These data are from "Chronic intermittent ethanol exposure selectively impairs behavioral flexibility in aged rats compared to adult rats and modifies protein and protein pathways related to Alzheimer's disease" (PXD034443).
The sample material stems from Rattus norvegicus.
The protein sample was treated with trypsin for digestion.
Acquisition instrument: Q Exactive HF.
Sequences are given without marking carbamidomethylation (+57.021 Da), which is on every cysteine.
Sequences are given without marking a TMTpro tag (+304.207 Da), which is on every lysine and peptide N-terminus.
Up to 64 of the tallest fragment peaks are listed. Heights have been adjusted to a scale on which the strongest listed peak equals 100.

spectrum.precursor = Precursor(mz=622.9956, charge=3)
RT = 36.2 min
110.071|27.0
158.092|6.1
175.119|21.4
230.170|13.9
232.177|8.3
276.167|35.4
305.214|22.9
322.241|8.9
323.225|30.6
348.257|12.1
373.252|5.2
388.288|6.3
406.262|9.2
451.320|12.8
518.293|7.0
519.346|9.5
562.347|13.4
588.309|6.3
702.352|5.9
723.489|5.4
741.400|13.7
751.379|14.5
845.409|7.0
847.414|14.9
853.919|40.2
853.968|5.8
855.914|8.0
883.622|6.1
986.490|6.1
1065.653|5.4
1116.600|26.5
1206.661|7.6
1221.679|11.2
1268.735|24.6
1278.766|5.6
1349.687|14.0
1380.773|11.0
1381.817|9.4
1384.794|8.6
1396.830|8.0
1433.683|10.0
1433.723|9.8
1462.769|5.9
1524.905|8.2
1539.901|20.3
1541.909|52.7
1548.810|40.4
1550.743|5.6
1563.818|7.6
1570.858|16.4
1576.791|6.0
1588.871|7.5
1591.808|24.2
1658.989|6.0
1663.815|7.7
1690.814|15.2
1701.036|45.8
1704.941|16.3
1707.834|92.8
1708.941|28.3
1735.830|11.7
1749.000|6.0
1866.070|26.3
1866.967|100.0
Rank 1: ESTELRAEEIETR 99%
Mass error: -0.3 ppm; Intensity explained: 30%; Bonds covered: 7 of 12; Taxon: Rattus norvegicus; Measured neutral mass: 1865.965 Da; Stretches of unproven order: S2-E4, L5-R6, A7-E9
Fragment matches: 158.092: y1-NH3, 175.119: y1, 276.167: y2, 305.214: cleaved tag, 406.262: a1, 518.293: y4, 751.379: b4, 847.414: y7, 986.490: y8-NH3, 1116.600: y9, 1349.687: b9, 1433.723: y12, 1462.769: b10, 1563.818: a11, 1591.808: b11, 1866.967: p